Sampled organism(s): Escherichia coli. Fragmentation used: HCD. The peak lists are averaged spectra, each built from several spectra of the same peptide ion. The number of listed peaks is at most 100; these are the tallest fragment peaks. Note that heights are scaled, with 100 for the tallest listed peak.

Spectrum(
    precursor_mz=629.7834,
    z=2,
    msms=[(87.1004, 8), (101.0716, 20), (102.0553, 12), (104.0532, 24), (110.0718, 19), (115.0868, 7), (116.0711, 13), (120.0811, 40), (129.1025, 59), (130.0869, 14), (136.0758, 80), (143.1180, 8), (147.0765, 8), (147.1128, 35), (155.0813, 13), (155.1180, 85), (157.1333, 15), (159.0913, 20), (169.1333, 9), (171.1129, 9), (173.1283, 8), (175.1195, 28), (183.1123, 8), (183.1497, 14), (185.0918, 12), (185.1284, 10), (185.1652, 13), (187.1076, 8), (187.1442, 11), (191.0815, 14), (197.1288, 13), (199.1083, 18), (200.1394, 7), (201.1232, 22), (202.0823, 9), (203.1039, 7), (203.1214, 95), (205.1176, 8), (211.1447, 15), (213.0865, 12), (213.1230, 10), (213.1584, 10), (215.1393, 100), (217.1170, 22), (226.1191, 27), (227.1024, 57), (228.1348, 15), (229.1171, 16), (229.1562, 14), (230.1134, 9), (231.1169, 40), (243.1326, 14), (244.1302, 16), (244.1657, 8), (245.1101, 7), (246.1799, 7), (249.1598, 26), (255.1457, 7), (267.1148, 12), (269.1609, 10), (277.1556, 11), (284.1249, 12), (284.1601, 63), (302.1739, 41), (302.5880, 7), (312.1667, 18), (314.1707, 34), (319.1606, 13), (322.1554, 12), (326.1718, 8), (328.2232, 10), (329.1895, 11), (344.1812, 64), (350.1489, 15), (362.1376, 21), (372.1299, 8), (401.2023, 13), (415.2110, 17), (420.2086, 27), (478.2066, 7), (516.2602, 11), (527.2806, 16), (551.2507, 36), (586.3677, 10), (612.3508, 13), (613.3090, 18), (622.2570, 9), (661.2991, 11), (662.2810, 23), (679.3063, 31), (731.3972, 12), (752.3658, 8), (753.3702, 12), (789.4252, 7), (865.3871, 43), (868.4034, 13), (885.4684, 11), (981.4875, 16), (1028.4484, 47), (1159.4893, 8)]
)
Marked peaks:
147.1128 y1 +K
319.1606 y3 +GD
420.2086 y4 +T
551.2507 y5 +M
679.3063 y6 +Q
865.3871 y7 +W
1028.4484 y8 +Y
1159.4893 y9 +M
231.1169 b2 +VM
129.1025 y1-H2O
130.0869 y1-NH3
244.1302 y2-H2O
245.1101 y2-NH3
661.2991 y6-H2O
662.2810 y6-NH3
203.1214 a2
478.2066 int YWQ
101.0716 imm. Q
104.0532 imm. M
136.0758 imm. Y
159.0913 imm. W
Rank 1: VMYWQMTGDK (99%)
Modifications: none
Monoisotopic mass: 1257.5522 Da
Stretches of unproven order: G8-D9